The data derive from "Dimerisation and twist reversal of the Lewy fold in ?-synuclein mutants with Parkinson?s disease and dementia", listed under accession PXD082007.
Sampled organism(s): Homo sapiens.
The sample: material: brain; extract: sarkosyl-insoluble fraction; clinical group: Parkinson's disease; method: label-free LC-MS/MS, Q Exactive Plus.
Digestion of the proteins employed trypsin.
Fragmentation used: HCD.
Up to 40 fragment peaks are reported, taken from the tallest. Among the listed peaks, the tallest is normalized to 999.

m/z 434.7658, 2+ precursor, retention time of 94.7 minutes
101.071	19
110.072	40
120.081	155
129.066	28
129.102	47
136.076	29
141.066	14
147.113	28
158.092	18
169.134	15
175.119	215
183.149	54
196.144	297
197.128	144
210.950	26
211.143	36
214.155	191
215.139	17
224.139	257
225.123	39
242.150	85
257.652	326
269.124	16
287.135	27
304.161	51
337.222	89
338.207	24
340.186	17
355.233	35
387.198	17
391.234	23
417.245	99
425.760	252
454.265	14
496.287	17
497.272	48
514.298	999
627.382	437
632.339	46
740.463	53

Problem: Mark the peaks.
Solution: {"y1 +R": 175.119, "y2 +E": 304.161, "y3 +L": 417.245, "y4 +P": 514.298, "y4^2": 257.652, "y5 +L": 627.382, "y6 +L": 740.463, "b2 +QL": 242.150, "b3 +L": 355.233, "y1-NH3": 158.092, "y2-NH3": 287.135, "y4-H2O": 496.287, "y4-NH3": 497.272, "b2-H2O": 224.139, "b2-NH3": 225.123, "b3-H2O": 337.222, "b3-NH3": 338.207, "a1": 101.071, "a2": 214.155, "prec-H2O^2": 425.760, "int LP-CO": 183.149, "int LP": 211.143, "int PLE": 340.186}

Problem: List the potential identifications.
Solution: QLLPLER
Confidence in the match: good

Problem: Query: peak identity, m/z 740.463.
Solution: You are looking at y6 at m/z 740.463, which corresponds to the last 6 residues (LLPLER), charge 1+.